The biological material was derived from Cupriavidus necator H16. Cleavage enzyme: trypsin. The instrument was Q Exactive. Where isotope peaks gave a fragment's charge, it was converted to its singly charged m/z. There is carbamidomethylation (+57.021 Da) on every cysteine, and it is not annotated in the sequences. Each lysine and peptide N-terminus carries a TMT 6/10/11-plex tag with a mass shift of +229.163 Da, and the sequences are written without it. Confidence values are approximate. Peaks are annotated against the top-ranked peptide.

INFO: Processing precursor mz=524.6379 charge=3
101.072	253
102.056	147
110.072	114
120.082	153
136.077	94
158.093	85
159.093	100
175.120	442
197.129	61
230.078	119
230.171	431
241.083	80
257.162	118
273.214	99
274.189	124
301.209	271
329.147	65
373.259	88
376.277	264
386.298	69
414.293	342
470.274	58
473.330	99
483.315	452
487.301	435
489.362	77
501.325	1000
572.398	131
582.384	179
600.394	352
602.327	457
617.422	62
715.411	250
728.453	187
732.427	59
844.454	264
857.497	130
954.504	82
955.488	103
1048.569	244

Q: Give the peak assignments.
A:
immonium Q	101.072
immonium E	102.056
y1-NH3+	158.093
y1+	175.120
int(DN)	230.078
cleaved tag	230.171
y2-NH3+	257.162
a1+	273.214
y2+	274.189
b1+	301.209
int(DNV)	329.147
y3+	373.259
a2+	386.298
b2+	414.293
y4-NH3+	470.274
a3+	473.330
b3-H2O+	483.315
y4+	487.301
b3+	501.325
a4+	572.398
b4-H2O+	582.384
b4+	600.394
y5+	602.327
y6+	715.411
b5+	728.453
y7+	844.454
b6+	857.497
y8-H2O+	954.504
y8-NH3+	955.488

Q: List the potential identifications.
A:
1) AISVQEIDNVVR (confidence 99%)

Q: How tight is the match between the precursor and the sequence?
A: Taking 524.6367 as the calculated m/z, the error equals +2.4 ppm.

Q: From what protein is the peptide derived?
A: Periplasmic chaperone PpiD (H16_A1499, Q0KBJ0), residues 49 to 60.